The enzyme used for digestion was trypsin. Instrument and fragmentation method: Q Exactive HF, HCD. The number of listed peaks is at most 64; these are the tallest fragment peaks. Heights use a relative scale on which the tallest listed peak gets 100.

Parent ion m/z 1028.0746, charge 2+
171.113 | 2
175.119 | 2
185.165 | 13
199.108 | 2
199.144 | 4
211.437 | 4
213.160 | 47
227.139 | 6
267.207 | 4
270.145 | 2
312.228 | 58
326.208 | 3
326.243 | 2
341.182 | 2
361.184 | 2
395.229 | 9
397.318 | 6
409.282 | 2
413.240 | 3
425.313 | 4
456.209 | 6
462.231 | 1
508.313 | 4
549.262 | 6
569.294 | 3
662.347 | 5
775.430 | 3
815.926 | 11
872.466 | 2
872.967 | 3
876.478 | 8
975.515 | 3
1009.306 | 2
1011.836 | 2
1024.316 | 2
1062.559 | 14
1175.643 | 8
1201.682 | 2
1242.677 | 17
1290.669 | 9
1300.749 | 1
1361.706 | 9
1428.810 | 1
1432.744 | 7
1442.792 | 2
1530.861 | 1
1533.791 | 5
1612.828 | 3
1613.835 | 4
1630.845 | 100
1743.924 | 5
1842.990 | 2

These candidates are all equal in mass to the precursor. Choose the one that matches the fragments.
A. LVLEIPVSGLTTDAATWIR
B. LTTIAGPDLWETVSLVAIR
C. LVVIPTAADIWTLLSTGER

C
Per candidate, the matched b and y ions number 4 for A, 1 for B and 21 for C.

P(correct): 99%
What each peak is:
mz,ion
175.119,y1
361.184,y3
462.231,y4
549.262,y5
662.347,y6
775.430,y7
876.478,y8
1062.559,y9
1175.643,y10
1290.669,y11
1361.706,y12
1432.744,y13
1533.791,y14
1630.845,y15
815.926,y15 2+
1743.924,y16
872.466,y16 2+
1842.990,y17
213.160,b2
312.228,b3
425.313,b4
1612.828,y15-H2O
185.165,a2
397.318,a4
171.113,PT-CO internal
199.108,PT internal
199.144,VV internal
270.145,PTA internal
341.182,PTAA internal
409.282,VVIP internal
456.209,PTAAD internal
569.294,PTAADI internal
872.967,y16 2+ isotope
1613.835,y15-H2O isotope